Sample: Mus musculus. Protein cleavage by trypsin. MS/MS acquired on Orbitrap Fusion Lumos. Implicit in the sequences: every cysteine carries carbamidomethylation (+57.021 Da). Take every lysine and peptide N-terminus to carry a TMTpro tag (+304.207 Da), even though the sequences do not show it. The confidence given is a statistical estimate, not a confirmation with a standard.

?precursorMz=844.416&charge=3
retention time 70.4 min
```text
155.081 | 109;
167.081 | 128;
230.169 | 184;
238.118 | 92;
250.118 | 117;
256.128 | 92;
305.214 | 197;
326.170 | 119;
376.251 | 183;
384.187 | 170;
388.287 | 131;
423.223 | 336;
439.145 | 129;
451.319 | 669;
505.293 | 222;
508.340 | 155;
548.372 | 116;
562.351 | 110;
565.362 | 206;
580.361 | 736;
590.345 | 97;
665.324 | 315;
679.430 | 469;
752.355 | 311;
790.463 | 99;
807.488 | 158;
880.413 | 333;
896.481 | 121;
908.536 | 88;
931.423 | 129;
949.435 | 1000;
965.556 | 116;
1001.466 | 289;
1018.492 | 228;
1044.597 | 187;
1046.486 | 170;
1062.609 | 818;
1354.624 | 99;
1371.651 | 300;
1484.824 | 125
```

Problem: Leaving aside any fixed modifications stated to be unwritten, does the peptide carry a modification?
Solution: Yes, record phosphorylation on S6.

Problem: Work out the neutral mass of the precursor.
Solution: 2530.226 Da. Working: subtract the proton mass 1.00728 from the m/z, then multiply by 3.

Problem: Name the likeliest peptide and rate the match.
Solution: AECSQS(+79.97)PPLDPGTQVEK
Conf.: 99%

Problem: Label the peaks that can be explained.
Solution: 155.081 (internal PG), 238.118 (internal PGT-H2O), 256.128 (internal PGT), 305.214 (tag ion), 326.170 (internal PLD), 376.251 (b1), 384.187 (internal PGTQ), 423.223 (internal PPLD), 451.319 (y1), 505.293 (b2), 562.351 (y2-H2O), 580.361 (y2), 665.324 (b3), 679.430 (y3), 752.355 (b4), 790.463 (y4-NH3), 807.488 (y4), 880.413 (b5), 908.536 (y5), 949.435 (b6-H3PO4), 965.556 (y6), 1044.597 (y7-H2O), 1046.486 (b7-H3PO4), 1062.609 (y7), 1371.651 (b10-H3PO4), 1484.824 (y11)